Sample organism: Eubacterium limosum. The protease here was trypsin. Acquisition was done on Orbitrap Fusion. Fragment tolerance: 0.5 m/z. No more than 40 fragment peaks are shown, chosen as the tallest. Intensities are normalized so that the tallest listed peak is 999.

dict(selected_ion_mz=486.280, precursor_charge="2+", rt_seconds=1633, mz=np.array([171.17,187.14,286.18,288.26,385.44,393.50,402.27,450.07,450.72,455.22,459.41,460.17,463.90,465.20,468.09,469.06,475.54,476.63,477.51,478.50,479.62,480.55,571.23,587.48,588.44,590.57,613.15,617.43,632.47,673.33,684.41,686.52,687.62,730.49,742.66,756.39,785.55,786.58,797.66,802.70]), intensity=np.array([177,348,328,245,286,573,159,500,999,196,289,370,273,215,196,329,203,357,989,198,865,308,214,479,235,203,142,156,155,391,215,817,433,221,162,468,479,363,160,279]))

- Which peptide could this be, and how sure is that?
  GEVVDAIIR 99%

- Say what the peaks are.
  187.14 b2, 286.18 b3, 288.26 y2, 393.50 y7++, 477.51 p-H2O++, 571.23 b6, 587.48 y5, 588.44 y5 13C, 684.41 b7, 686.52 y6, 687.62 y6 13C, 785.55 y7

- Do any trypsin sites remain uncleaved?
  There are none.

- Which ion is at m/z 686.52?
  m/z 686.52: y6, the last 6 residues (VDAIIR), charge 1+.

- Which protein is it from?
  Aminotransferase (B2M23_13655, A0AAC9QV19), residues 288 to 296.